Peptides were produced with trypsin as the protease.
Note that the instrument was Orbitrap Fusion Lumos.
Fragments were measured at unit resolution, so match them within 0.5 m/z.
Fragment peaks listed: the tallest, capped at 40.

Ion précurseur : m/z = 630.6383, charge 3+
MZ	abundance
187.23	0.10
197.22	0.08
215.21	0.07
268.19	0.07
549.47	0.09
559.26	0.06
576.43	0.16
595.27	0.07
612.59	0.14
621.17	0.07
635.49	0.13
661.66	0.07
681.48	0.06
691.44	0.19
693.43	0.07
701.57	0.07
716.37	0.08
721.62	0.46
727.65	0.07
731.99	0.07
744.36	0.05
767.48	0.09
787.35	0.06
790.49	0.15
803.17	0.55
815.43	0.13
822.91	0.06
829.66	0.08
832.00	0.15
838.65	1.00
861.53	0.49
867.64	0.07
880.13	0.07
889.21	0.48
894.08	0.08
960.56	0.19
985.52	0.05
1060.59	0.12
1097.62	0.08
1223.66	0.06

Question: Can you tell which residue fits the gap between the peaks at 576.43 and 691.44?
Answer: For a gap of 115.01, the match is aspartate (D), with residue mass 115.03.

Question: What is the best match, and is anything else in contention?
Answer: LTAYGDGDHVAVDATTQR
Assignment confidence: near certain

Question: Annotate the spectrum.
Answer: 187.23 [a2]; 197.22 [b2-H2O]; 215.21 [b2]; 268.19 [b3-H2O]; 549.47 [y10++]; 576.43 [y5]; 635.49 [y12++]; 691.44 [y6]; 721.62 [y14++]; 790.49 [y7]; 803.17 [y15++]; 829.66 [y16-H2O++]; 838.65 [y16++]; 861.53 [y8]; 880.13 [y17-H2O++]; 889.21 [y17++]; 960.56 [y9]; 1097.62 [y10]

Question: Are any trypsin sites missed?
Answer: Missed sites: 0.